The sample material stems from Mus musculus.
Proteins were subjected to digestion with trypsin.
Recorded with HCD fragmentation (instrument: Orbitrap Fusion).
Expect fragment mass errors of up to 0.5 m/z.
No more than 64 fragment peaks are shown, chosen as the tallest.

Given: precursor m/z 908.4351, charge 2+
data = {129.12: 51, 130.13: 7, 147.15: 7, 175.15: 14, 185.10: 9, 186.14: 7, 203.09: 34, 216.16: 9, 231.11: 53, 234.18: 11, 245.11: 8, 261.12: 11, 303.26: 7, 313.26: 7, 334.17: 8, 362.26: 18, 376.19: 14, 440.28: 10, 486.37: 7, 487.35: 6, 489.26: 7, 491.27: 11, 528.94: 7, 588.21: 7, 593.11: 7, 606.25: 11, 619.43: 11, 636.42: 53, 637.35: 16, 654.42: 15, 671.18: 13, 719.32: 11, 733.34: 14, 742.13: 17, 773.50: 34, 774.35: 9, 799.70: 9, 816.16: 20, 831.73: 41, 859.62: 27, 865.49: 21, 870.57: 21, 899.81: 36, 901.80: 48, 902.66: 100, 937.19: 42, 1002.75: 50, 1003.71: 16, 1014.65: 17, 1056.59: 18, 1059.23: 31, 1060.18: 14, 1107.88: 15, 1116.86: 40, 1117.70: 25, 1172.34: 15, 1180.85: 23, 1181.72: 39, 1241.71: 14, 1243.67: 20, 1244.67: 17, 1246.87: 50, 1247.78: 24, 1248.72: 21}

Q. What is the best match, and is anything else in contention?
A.
1) SMDSFSFLQHPVHQR [confident]

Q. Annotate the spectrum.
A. 175.15 -> y1+; 303.26 -> y2+; 440.28 -> y3+; 636.42 -> y5+; 773.50 -> y6+; 1014.65 -> y8+; 1248.72 -> y10+; 742.13 -> y12++; 799.70 -> y13++; 334.17 -> b3+; 619.43 -> y5-NH3+; 899.81 -> precursor-H2O++; 774.35 -> y6+ M+1

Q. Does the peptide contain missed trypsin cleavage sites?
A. No site was missed.

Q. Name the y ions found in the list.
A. y1, y2, y3, y5, y6, y8, y10, y12 and y13.

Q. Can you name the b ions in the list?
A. b3.

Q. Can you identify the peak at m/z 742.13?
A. The peak at m/z 742.13 is assigned to y12++, which represents the last 12 residues (SFSFLQHPVHQR), charge 2+.